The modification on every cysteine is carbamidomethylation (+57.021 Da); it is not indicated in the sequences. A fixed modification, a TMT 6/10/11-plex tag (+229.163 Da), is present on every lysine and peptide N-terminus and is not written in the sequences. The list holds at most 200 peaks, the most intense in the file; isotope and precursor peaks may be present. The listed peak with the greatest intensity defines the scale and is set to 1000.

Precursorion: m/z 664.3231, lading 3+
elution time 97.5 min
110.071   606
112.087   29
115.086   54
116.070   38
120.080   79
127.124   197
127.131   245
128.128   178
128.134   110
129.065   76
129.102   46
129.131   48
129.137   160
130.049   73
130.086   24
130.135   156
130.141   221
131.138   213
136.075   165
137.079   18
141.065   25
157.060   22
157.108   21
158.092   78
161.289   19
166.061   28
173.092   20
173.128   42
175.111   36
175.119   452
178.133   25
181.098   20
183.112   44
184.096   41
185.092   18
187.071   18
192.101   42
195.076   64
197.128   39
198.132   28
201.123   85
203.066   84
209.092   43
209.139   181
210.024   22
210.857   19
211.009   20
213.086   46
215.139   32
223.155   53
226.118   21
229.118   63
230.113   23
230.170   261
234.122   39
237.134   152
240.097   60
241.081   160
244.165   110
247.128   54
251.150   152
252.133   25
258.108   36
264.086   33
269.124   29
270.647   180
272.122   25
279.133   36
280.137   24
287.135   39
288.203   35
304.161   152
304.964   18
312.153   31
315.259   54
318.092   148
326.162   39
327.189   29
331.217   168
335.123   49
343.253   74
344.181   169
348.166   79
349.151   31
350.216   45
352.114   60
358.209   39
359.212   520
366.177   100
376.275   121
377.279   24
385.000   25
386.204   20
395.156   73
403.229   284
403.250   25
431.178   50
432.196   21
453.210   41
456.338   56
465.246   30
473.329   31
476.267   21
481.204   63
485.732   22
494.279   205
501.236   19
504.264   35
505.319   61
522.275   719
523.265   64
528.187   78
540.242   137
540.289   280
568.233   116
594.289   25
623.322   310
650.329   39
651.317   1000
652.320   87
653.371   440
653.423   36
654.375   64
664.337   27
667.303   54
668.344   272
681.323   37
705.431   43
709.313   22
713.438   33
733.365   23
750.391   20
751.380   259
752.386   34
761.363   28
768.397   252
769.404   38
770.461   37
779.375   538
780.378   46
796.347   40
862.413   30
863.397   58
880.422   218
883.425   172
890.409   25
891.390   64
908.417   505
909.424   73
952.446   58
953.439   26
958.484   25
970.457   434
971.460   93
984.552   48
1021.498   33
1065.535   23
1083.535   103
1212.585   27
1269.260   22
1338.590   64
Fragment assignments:
immonium H	110.07
immonium R-NH3	112.09
tag reporter	127.12
tag reporter	127.13
tag reporter	128.13
tag reporter	128.13
tag reporter	129.13
tag reporter	129.14
tag reporter	130.14
tag reporter	130.14
tag reporter	131.14
immonium Y	136.08
immonium Y 13C	137.08
y1-H2O	157.11
y1-NH3	158.09
int LS-CO	173.13
y1	175.12
int LS-H2O	183.11
int LS	201.12
int SD	203.07
int HV-CO	209.14
int LH-CO	223.16
int DL	229.12
int EQ-CO	230.11
intact tag	230.17
int HV	237.13
int EQ-H2O	240.10
int LH	251.15
int EQ	258.11
y4++	270.65
y2-NH3	287.14
y2	304.16
int SDD	318.09
y5++	327.19
a1	331.22
int LHV	350.22
b1	359.21
int DLH	366.18
y3-NH3	386.20
y3	403.23
int LSDD	431.18
int DLHV	465.25
int DDLH	481.20
y8++	485.73
a2	494.28
b2-H2O	504.26
b2	522.28
y4-NH3	523.27
y4	540.29
a3	623.32
b3	651.32
b3 13C	652.32
y5	653.37
y5 13C	654.38
y6-H2O	750.39
a4	751.38
a4 13C	752.39
b4-H2O	761.36
y6	768.40
y6 13C	769.40
b4	779.38
b4 13C	780.38
a5	880.42
y7	883.43
b5-H2O	890.41
b5-NH3	891.39
b5	908.42
b5 13C	909.42
y8-H2O	952.45
y8	970.46
y8 13C	971.46
b6	1021.50
y9-H2O	1065.54
y9	1083.54
y10	1212.59
b9	1338.59
Potential peptides:
* EYEQELSDDLHVER | 99%
PTMs: only the fixed ones; Formula: C82[13C]4H132N21[15N]O32; Theoretical neutral mass: 1989.9483 Da; Error: -0.4 ppm; Explained intensity: 75%; Cleavages seen: 13 of 13; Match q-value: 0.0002; Measured neutral mass: 1989.947 Da; Order taken from the database: none

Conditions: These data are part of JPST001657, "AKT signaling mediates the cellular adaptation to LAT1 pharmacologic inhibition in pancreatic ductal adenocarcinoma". Species sampled: Homo sapiens. Sample conditions: strain: MIA PaCa-2; material: cells. The protease here was trypsin. Acquired on Q Exactive.